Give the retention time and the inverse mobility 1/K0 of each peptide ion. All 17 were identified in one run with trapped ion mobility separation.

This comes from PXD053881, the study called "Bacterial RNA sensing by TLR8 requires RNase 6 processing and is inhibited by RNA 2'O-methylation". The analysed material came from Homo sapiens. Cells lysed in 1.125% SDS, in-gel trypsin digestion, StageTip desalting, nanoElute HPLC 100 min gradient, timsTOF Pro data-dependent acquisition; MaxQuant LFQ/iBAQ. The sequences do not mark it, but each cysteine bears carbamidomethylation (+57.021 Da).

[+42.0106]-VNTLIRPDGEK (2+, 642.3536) RT 32.5 min; 1/K0 = 0.931
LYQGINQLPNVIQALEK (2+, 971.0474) RT 86.9 min; 1/K0 = 1.182
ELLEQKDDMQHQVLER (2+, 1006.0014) RT 36.8 min; 1/K0 = 1.175
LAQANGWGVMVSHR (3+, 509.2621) RT 42.0 min; 1/K0 = 0.817
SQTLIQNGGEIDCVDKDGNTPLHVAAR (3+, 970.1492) RT 53.9 min; 1/K0 = 1.052
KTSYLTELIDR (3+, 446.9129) RT 55.1 min; 1/K0 = 0.755
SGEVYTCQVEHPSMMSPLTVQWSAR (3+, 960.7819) RT 73.5 min; 1/K0 = 0.996
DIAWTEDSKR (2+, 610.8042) RT 21.0 min; 1/K0 = 0.956
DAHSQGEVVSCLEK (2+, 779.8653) RT 25.3 min; 1/K0 = 1.020
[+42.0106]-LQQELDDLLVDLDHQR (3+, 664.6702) RT 91.0 min; 1/K0 = 0.923
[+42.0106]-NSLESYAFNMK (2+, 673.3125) RT 68.6 min; 1/K0 = 0.984
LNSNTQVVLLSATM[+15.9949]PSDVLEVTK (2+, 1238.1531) RT 80.6 min; 1/K0 = 1.341
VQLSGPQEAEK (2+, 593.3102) RT 15.8 min; 1/K0 = 0.894
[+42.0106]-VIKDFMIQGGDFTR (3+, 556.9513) RT 61.2 min; 1/K0 = 0.854
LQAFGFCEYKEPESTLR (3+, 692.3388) RT 62.2 min; 1/K0 = 0.904
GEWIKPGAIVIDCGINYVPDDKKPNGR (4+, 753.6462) RT 68.0 min; 1/K0 = 0.968
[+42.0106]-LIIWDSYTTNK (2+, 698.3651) RT 85.4 min; 1/K0 = 0.946